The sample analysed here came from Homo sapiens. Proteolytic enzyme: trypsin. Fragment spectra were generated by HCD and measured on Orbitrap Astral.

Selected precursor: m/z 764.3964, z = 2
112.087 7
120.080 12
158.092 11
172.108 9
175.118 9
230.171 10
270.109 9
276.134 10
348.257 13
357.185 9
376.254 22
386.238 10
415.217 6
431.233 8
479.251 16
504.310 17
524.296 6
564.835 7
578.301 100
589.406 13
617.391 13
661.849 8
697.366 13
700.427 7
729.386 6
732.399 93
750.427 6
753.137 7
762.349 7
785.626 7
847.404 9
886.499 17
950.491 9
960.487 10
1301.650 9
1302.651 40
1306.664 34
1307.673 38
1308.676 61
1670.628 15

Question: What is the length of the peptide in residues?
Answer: It contains 11 residues.

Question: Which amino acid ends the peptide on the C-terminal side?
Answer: It is arginine (R).

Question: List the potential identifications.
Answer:
#1 [TMTpro]-AQLM[Oxidation]ADFQAGR (confidence 99%)

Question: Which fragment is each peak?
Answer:
112.087	Imm-R-NH3
120.080	Imm-F
158.092	y1-NH3
175.118	y1
348.257	a1
376.254	b1
431.233	y4
504.310	b2
578.301	y5
617.391	b3
700.427	b4-CH4SO
732.399	prec-CH4SO(2+)
847.404	y8-CH4SO
886.499	b6-CH4SO
950.491	b6
960.487	y9-CH4SO